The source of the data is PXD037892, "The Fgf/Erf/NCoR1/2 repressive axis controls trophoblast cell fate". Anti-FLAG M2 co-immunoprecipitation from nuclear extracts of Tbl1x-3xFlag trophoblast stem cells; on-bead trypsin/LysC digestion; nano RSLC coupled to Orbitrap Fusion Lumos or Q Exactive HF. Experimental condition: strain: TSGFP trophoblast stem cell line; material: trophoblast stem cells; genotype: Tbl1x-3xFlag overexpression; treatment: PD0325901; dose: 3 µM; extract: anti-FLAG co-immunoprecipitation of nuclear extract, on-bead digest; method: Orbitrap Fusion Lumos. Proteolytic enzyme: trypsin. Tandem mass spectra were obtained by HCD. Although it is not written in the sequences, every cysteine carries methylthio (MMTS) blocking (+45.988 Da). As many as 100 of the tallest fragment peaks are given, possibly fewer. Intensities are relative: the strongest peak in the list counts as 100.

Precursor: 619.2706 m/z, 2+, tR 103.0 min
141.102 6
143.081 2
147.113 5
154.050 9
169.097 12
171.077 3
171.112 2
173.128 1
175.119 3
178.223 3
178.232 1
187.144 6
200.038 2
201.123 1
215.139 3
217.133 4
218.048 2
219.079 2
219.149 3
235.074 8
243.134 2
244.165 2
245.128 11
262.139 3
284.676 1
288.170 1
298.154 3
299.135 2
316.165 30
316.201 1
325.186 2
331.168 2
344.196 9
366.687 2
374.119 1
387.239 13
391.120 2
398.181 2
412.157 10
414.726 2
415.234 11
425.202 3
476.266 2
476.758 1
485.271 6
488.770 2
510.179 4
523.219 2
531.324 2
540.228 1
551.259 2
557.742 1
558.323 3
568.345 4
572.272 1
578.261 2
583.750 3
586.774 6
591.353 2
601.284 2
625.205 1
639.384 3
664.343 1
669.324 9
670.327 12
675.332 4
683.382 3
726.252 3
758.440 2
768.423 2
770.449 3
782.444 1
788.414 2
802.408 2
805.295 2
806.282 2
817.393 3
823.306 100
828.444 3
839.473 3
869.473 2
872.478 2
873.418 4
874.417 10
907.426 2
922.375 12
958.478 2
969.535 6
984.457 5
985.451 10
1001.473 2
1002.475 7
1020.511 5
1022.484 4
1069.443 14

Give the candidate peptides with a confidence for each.
1) APFVPTDECGR (almost certain)

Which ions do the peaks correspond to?
y7+ 823.306; b3+ 316.165; y9+ 1069.443; a4+ 387.239; b2+ 169.097; y8+ 922.375; internal PF 245.128; b4+ 415.234; y7++ 412.157; internal PFV 344.196; a2+ 141.102; y4+ 510.179; internal PF-CO 217.133; y6+ 726.252; y10++ 583.750; y1+ 175.119; b3-H2O+ 298.154; y7-NH3+ 806.282; y7-H2O+ 805.295; a3+ 288.170; y5+ 625.205

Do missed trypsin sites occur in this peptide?
There are none.